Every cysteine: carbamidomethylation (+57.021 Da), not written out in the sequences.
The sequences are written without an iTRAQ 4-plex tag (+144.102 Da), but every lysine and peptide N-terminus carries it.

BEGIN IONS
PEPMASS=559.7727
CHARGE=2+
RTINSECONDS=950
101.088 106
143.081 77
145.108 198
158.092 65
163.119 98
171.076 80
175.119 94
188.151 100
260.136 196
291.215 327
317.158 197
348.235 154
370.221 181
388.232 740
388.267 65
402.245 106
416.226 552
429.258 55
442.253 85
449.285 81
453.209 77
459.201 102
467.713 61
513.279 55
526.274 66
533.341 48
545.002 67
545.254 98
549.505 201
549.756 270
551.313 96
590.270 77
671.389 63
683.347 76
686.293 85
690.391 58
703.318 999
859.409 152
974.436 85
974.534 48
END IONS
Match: DGVP(ox)GGP(ox)GMR, likely, 65%; DGVP(ox)GGPGM(ox)R, long shot, 5%
Too few site-determining ions to place the modification firmly.
Peak labels (top candidate): 143.081 = int(P(ox)G-CO), 145.108 = tag ion, 158.092 = y1-NH3+, 171.076 = int(P(ox)G), 175.119 = y1+, 260.136 = b1+, 317.158 = b2+, 388.232 = a3+, 416.226 = b3+, 459.201 = y4-NH3+, 590.270 = y6+, 686.293 = y7-NH3+, 703.318 = y7+, 859.409 = y9+

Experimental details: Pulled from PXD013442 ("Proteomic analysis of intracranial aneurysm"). The sample originates from Homo sapiens. Experimental condition: material: brain vessel tissue; groups in itraq mix: control and three intracranial aneurysm subgroups (pooled). The protein sample was treated with trypsin for digestion. Data were collected with HCD fragmentation on LTQ Orbitrap.